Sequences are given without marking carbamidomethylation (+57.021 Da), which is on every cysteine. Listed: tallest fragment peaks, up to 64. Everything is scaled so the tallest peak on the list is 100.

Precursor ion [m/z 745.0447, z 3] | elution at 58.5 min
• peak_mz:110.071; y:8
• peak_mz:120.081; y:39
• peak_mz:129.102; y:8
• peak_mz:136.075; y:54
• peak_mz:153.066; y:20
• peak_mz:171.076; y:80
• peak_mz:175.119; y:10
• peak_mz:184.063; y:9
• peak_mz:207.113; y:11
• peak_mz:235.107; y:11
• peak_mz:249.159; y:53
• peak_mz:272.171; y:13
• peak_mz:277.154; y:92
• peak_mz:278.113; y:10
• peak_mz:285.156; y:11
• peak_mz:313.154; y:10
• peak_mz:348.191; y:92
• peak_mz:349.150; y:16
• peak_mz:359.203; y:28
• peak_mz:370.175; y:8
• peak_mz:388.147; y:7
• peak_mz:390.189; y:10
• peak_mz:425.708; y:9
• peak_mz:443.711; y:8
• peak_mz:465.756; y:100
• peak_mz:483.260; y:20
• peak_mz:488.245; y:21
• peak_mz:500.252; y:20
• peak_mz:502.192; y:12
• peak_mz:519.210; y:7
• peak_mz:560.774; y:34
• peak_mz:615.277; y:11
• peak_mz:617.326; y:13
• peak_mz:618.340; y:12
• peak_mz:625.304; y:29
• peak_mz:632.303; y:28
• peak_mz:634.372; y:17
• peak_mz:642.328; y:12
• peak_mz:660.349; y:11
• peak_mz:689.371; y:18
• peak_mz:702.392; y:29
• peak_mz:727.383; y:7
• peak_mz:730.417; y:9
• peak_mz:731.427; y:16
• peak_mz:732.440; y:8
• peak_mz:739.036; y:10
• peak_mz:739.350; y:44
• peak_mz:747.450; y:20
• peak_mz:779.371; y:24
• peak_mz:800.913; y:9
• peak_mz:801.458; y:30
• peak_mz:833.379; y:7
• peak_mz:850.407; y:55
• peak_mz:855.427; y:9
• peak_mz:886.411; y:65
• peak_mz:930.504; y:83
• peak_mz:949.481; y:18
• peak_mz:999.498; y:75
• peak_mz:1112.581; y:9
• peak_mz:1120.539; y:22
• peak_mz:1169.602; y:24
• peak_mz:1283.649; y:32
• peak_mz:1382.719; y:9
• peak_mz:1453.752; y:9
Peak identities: immonium H 110.071 | immonium F 120.081 | immonium Y 136.075 | y1 175.119 | y2 272.171 | internal-AVN 285.156 | y5++ 313.154 | internal-AYN 349.150 | y3 359.203 | y6++ 370.175 | b3-H2O 388.147 | y7++ 443.711 | y4 488.245 | y8++ 500.252 | b4-H2O 502.192 | b5-H2O 615.277 | y5 625.304 | y11++ 642.328 | y13++ 727.383 | precursor-H2O+++ 739.036 | y6 739.350 | y14++ 800.913 | b7-H2O 833.379 | y7 886.411 | y8 999.498 | y9 1112.581 | y10 1169.602 | y11 1283.649 | y12 1382.719 | y13 1453.752
Candidates, best first:
1. (+42.01)-EAYNLFAVNGILFNHESPR | 90%
Modified residues: acetylation on the N-terminus
Formula: C102H149N27O30
Monoisotopic mass: 2232.0964 Da
Matched intensity: 38%
Bonds covered: 14 of 18
Protein: GDP-mannose 4,6 dehydratase (GMDS, O60547)
Measured neutral mass: 2232.112 Da

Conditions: Sampled organism(s): Homo sapiens. Digestion of the proteins employed trypsin. The peptide ions were fragmented by HCD.